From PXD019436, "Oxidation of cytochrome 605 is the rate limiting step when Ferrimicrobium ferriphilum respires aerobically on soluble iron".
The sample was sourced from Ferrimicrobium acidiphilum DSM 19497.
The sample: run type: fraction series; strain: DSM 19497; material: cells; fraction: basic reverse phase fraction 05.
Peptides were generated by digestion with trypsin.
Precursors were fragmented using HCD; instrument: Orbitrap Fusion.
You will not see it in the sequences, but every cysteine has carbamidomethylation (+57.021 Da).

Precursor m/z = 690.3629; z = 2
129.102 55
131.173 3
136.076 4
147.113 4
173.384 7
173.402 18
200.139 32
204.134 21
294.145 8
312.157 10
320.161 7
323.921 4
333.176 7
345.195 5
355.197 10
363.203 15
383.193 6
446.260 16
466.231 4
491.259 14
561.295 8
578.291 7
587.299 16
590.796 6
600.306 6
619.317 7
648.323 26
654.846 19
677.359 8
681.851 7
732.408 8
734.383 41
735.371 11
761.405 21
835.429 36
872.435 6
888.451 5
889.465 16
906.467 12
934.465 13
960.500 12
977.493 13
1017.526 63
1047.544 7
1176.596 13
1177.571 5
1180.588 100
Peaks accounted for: y1-H2O = 129.102, imm(Y) = 136.076, y1 = 147.113, b2 = 200.139, y2 = 204.134, y3 = 333.176, b3-H2O = 345.195, b3 = 363.203, y4 = 446.260, b5 = 491.259, y5 = 561.295, y11++ = 590.796, b6 = 619.317, y6 = 648.323, y12++ = 654.846, prec-NH3++ = 681.851, b7 = 732.408, y7 = 761.405, y8-NH3 = 872.435, y8 = 889.465, a9 = 906.467, b9 = 934.465, y9 = 960.500, y10 = 1017.526, b10 = 1047.544, b11 = 1176.596, y11 = 1180.588
Putative IDs: {"AKYGAQISDLEGK": "99%"}
PTMs: none | Calculated mass: 1378.7092 Da | Explained intensity: 70% | Bonds covered: 12 of 12 | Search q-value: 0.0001 | Source protein: Uncharacterized protein (FEAC_02510, A0A0D8FY44) | Position in protein: 68-80 | Measured neutral mass: 1378.711 Da | Residues whose order the peaks leave open: none